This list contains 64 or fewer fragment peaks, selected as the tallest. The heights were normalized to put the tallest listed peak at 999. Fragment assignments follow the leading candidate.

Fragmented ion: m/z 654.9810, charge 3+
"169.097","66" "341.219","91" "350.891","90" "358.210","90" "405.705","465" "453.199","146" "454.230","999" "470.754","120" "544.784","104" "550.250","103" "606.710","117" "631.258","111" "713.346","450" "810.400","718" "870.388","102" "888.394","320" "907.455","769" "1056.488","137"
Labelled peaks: 358.210 -> y3 | 713.346 -> y6 | 810.400 -> y7 | 405.705 -> y7^2+ | 907.455 -> y8 | 454.230 -> y8^2+ | 631.258 -> b5 | 888.394 -> b8 | 1056.488 -> b10 | 870.388 -> b8-18 | 169.097 -> internal AP | 453.199 -> internal PPEE | 550.250 -> internal PPPEE
Proposed sequence: KEEN[Deamidated]EVSAPAPPPEEPNK (85%)
Mods: deamidation on N4 | Chemical formula: C84H131N21O33 | Precursor mass error: -0.3 ppm | Explained intensity: 90% | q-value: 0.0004 | Protein match: Myosin-binding protein C, slow-type (Mybpc1, Q6P6L5) | Taxon: Mus musculus | Order not fixed by the main ion series: K1-E5, V6-A8, P9-A10, P13-E15, P16-K18

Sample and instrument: The sample is from Mus musculus. Conditions of this sample: material: soleus muscle fiber sarcoplasm, laser-microdissected; extract: tryptic digest. Digestion was done with trypsin. Acquisition instrument: Q Exactive.